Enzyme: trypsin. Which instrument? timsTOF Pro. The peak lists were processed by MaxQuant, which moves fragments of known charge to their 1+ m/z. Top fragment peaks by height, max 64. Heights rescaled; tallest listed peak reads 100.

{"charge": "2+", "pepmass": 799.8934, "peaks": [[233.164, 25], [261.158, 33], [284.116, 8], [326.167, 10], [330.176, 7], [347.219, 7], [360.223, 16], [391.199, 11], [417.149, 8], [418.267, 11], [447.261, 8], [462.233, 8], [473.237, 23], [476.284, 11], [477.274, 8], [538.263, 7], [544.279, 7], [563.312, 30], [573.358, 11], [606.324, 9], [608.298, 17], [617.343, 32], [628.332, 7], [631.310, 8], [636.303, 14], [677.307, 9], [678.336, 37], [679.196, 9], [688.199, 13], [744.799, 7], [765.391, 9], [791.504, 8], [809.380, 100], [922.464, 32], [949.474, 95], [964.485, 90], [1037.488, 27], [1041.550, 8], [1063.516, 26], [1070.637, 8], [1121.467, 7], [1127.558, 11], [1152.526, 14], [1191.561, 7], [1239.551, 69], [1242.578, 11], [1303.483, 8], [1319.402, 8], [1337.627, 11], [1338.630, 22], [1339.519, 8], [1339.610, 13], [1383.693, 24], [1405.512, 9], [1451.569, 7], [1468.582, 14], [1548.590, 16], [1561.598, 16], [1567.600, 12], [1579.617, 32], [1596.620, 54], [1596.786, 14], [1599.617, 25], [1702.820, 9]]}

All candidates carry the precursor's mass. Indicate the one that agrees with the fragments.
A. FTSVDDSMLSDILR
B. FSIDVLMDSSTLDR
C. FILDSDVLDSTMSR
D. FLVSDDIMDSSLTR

D, peptide FLVSDDIMDSSLTR.

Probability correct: 99%
Peak assignments: 476.284 = y_4 | 563.312 = y_5 +S | 678.336 = y_6 +D | 809.380 = y_7 +M | 922.464 = y_8 +I | 1037.488 = y_9 +D | 1152.526 = y_10 +D | 1239.551 = y_11 +S | 1338.630 = y_12 +V | 261.158 = b_2 +FL | 360.223 = b_3 +V | 447.261 = b_4 +S | 677.307 = b_6 +DD | 544.279 = b_5-H2O | 233.164 = a_2